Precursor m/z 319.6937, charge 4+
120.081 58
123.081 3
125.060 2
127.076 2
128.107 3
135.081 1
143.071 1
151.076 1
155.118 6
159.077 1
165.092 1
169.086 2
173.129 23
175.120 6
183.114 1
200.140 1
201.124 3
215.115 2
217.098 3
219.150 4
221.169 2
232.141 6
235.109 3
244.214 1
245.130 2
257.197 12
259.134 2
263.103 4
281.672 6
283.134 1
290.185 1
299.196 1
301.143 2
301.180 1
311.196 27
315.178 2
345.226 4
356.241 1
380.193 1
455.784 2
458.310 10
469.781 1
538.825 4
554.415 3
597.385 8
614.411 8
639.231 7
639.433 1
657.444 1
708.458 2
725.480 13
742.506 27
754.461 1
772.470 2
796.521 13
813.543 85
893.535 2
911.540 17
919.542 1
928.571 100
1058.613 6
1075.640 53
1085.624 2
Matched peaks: y8 = 928.571 | y7 = 813.543 | imm. F = 120.081 | y9 = 1075.640 | y6 = 742.506 | a2 = 173.129 | y8-NH3 = 911.540 | y6-NH3 = 725.480 | y7-NH3 = 796.521 | y4 = 458.310 | y5-NH3 = 597.385 | y5 = 614.411 | y2 = 232.141 | y1 = 175.120 | y9-NH3 = 1058.613 | y3 = 345.226 | int(FD) = 263.103 | int(FD-CO) = 235.109 | b2 = 201.124 | y8-H2O²⁺ = 455.784 | y2-NH3 = 215.115 | y5-NH3²⁺ = 299.196 | b2-H2O = 183.114 | int(AK) = 200.140 | int(AKR) = 356.241
Proposed sequence: TVFDAKRLIGR (very strong, 99%)
Modifications: none | Molecular formula: C57H98N18O15 | Mass error: -0.2 ppm | Bond coverage: 9 of 10 | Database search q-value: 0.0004 | Precursor neutral mass: 1274.746 Da

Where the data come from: Sample from Homo sapiens. Experimental condition: material: lung tumor tissue; clinical group: non-small cell lung carcinoma; extract: MHC class I immunoprecipitation (W6/32), eluted peptides. Prep note: protease digestion skipped. Data were collected on orbitrap.